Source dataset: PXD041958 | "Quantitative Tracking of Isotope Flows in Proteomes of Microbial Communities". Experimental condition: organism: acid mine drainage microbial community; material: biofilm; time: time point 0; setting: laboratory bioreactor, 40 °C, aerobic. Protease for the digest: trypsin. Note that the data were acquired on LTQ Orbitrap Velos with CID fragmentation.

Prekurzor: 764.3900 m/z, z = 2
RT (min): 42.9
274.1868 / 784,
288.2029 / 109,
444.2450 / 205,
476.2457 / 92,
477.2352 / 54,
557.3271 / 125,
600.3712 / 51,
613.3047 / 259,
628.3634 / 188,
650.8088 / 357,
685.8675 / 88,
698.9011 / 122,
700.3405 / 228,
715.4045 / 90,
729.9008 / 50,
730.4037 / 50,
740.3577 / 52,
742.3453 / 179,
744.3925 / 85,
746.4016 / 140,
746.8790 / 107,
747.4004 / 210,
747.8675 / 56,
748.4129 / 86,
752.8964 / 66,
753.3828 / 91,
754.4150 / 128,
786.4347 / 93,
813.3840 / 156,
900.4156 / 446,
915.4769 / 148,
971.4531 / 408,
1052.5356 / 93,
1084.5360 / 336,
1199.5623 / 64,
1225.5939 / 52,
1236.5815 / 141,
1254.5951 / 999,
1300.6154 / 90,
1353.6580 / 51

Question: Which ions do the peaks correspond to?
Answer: y2+ +VR at 274.1868, y4+ +SD at 476.2457, y5+ +H at 613.3047, y6+ +E at 742.3453, y7+ +A at 813.3840, y8+ +S at 900.4156, y9+ +A at 971.4531, y10+ +L at 1084.5360, y11+ +D at 1199.5623, y12+ +T at 1300.6154, y12++ at 650.8088, y13++ +V at 700.3405, b4+ at 444.2450, b5+ +L at 557.3271, b6+ +A at 628.3634, b7+ +S at 715.4045, b8+ +A at 786.4347, b9+ +E at 915.4769, b10+ +H at 1052.5356, b12+ +SD at 1254.5951, b13+ +V at 1353.6580, b12-H2O+ at 1236.5815, a6+ at 600.3712

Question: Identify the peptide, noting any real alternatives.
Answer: KVTDLASAEHSDVR
Match confidence: secure, 99%

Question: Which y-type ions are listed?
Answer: y2, y4, y5, y6, y7, y8, y9, y10, y11, y12 and y13.

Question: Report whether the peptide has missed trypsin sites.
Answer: Missed cleavage count: 1; located after K1.

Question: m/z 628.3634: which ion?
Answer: m/z 628.3634 is b6+: the first 6 residues (KVTDLA), charge 1+.

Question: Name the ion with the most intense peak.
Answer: The peak at m/z 1254.5951 comes from b12+, that is, the first 12 residues (KVTDLASAEHSD), charge 1+.